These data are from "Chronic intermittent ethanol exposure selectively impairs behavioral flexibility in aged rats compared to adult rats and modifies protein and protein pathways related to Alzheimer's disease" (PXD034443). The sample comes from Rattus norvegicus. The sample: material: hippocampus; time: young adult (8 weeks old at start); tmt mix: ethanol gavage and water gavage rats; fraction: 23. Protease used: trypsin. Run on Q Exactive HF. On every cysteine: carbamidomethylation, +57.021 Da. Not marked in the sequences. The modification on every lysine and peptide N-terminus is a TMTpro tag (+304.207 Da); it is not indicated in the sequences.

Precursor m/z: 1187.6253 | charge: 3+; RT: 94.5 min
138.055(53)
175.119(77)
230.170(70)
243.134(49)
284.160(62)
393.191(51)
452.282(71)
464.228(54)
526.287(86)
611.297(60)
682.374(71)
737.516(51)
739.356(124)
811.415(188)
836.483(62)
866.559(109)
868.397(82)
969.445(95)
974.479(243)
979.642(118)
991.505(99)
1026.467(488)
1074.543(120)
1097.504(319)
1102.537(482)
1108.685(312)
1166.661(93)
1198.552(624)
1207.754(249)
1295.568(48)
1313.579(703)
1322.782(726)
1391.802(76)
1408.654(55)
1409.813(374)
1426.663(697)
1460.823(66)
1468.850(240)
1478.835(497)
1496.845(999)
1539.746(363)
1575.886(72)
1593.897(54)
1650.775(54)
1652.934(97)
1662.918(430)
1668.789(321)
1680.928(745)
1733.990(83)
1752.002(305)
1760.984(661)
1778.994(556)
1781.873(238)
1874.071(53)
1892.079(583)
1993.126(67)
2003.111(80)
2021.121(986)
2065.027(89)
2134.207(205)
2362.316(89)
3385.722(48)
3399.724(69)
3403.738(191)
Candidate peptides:
  KEIEVDSSPSVLEILDTAGTEQFASMR, near certain
Molecular formula: C142[13C]14H256N34[15N]4O53S | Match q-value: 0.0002 | Measured neutral mass: 3559.854 Da | Stretches of unproven order: S25-M26
Annotation: 175.12 = y1 +R | 393.19 = y3 +SM | 464.23 = y4 +A | 611.30 = y5 +F | 739.36 = y6 +Q | 868.40 = y7 +E | 969.45 = y8 +T | 1026.47 = y9 +G | 1097.50 = y10 +A | 1198.55 = y11 +T | 1313.58 = y12 +D | 1426.66 = y13 +L | 1539.75 = y14 +I | 1668.79 = y15 +E | 1781.87 = y16 +L | 2065.03 = y19 +PSV | 737.52 = b1 +K | 866.56 = b2 +E | 979.64 = b3 +I | 1108.69 = b4 +E | 1207.75 = b5 +V | 1322.78 = b6 +D | 1409.81 = b7 +S | 1496.85 = b8 +S | 1593.90 = b9 +P | 1680.93 = b10 +S | 1295.57 = y12-H2O | 1408.65 = y13-H2O | 1650.78 = y15-H2O | 1391.80 = b7-H2O | 1478.84 = b8-H2O | 1575.89 = b9-H2O | 1662.92 = b10-H2O | 1468.85 = a8 | 1652.93 = a10 | 243.13 = internal-EI | 284.16 = internal-PSV | 526.29 = internal-PSVLE